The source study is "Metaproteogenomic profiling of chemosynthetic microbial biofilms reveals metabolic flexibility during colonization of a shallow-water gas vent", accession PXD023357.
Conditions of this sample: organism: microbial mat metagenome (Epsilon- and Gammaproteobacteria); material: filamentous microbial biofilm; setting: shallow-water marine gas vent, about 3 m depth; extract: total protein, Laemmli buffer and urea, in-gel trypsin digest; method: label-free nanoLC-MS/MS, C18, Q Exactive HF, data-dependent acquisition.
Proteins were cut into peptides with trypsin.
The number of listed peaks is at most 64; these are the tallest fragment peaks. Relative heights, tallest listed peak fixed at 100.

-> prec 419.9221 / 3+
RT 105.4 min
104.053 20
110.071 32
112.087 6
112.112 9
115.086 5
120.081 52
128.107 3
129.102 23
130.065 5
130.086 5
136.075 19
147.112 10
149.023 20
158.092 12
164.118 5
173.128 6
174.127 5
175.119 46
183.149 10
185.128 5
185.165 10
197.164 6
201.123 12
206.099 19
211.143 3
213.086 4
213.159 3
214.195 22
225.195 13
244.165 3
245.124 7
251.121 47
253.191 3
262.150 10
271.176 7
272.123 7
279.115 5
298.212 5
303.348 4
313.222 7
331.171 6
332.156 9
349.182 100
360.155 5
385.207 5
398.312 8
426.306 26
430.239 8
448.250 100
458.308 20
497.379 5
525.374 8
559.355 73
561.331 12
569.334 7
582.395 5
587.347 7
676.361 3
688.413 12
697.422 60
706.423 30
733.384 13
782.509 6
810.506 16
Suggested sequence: KLAIVGDIVSSR (99%)
Calculated monoisotopic mass: 1256.7452 Da
Bonds covered: 9 of 11
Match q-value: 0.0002
Labelled peaks:
mz,ion
175.119,y1 +R
262.150,y2 +S
349.182,y3 +S
448.250,y4 +V
561.331,y5 +I
676.361,y6 +D
733.384,y7 +G
313.222,b3 +KLA
426.306,b4 +I
525.374,b5 +V
582.395,b6 +G
697.422,b7 +D
810.506,b8 +I
158.092,y1-NH3
245.124,y2-NH3
331.171,y3-H2O
332.156,y3-NH3
430.239,y4-H2O
398.312,a4
497.379,a5
782.509,a8
185.128,internal LA
185.165,internal IV-CO
213.159,internal IV
272.123,internal VGD
298.212,internal LAI
385.207,internal IVGD
112.087,immonium R-NH3